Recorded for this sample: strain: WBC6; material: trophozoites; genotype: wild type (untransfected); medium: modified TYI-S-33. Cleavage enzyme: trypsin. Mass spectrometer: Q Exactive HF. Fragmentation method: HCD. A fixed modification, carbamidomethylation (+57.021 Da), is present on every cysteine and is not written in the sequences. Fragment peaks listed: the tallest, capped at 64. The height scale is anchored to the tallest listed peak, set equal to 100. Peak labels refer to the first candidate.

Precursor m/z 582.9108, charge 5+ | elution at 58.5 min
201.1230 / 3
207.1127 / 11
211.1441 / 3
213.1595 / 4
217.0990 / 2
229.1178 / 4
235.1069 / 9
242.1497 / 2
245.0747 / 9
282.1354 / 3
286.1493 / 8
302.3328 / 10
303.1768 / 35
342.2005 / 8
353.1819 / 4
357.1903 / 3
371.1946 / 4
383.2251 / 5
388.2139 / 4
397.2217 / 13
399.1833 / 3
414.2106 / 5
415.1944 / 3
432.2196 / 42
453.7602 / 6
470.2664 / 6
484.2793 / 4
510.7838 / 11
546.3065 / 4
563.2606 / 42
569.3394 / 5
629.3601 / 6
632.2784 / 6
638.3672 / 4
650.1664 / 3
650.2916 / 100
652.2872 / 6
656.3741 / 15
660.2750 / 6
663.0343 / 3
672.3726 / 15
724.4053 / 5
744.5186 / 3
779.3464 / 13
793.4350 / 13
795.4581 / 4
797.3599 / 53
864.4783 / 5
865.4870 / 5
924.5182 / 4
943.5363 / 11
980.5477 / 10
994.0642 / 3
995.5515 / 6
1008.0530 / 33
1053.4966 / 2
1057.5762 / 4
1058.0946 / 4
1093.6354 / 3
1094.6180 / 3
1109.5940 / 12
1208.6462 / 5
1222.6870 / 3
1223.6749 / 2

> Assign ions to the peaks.
y2 (303.18), y3 (432.22), y4 (563.26), y4^2+ (282.14), y5 (650.29), y6 (797.36), y6^2+ (399.18), b3 (357.19), b4 (470.27), b5 (569.34), b6 (656.37), b7 (793.44), b7^2+ (397.22), b8^2+ (453.76), b9^2+ (510.78), b10^2+ (546.31), b13^2+ (724.41), b17^2+ (943.54), b17^3+ (629.36), b18^2+ (1008.05), b18^3+ (672.37), b19^2+ (1057.58), y2-17 (286.15), y3-18 (414.21), y3-17 (415.19), y5-18 (632.28), y6-18 (779.35), b6-18 (638.37), b7-18^2+ (388.21), int SL (201.12), int FS-28 (207.11), int PL (211.14), int LV (213.16), int FS-18 (217.10), int ID (229.12), int FS (235.11), int DE (245.07), int ELV (342.20)

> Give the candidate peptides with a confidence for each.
{"RAELVSHLNASLRPLIDEVFSMEQR": "99%"}

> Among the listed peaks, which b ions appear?
b3, b4, b5, b6, b7, b8, b9, b10, b13, b17, b18 and b19.